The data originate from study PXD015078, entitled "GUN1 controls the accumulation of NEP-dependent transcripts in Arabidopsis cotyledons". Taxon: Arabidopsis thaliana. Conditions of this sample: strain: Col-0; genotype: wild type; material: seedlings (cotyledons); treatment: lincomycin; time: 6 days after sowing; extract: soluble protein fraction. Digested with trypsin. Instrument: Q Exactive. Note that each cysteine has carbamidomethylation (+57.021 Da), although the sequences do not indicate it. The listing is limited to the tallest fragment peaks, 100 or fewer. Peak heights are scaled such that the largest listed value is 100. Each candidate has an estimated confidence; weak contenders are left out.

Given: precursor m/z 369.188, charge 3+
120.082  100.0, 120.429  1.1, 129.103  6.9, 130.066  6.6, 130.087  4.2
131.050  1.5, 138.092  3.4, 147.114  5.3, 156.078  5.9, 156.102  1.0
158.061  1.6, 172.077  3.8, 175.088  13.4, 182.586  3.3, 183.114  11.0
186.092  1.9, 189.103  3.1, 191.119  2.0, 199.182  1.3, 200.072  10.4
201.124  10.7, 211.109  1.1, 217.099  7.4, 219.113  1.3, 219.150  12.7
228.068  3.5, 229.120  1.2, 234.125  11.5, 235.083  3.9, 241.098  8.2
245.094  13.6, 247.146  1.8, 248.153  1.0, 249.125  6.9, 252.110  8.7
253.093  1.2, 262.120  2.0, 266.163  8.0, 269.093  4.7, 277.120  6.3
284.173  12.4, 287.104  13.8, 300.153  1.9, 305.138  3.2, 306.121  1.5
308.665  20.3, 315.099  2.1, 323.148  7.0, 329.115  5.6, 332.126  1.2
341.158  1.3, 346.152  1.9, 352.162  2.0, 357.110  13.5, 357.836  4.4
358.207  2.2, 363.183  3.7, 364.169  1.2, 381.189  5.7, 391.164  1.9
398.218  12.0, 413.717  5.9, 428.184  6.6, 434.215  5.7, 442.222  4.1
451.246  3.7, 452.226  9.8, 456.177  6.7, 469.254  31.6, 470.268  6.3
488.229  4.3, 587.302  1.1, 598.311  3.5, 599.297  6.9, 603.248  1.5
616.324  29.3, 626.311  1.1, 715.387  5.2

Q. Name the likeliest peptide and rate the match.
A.
* NFEVFANHK: 0.99

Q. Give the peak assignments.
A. y1 = 147.114, y2 = 284.173, y3 = 398.218, y4 = 469.254, y5 = 616.324, y5(2+) = 308.665, y6 = 715.387, b2 = 262.120, b3 = 391.164, y1-H2O = 129.103, y1-NH3 = 130.087, y2-H2O = 266.163, y3-NH3 = 381.189, y4-H2O = 451.246, y4-NH3 = 452.226, y5-NH3 = 599.297, y5-NH3(2+) = 300.153, y7-H2O(2+) = 413.717, b2-NH3 = 245.094, a2 = 234.125, prec-H2O(3+) = 363.183, internal FA-CO = 191.119, internal EV-CO = 201.124, internal EV-H2O = 211.109, internal FA = 219.113, internal VF-CO = 219.150, internal EV = 229.120, internal VF = 247.146, internal FE-CO = 249.125, internal NH = 252.110, internal FE = 277.120, internal ANH = 323.148, imm(F) = 120.082

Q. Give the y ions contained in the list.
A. y1, y2, y3, y4, y5 and y6.

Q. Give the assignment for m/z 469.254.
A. m/z 469.254, ion y4, the last 4 residues (ANHK), charge 1+.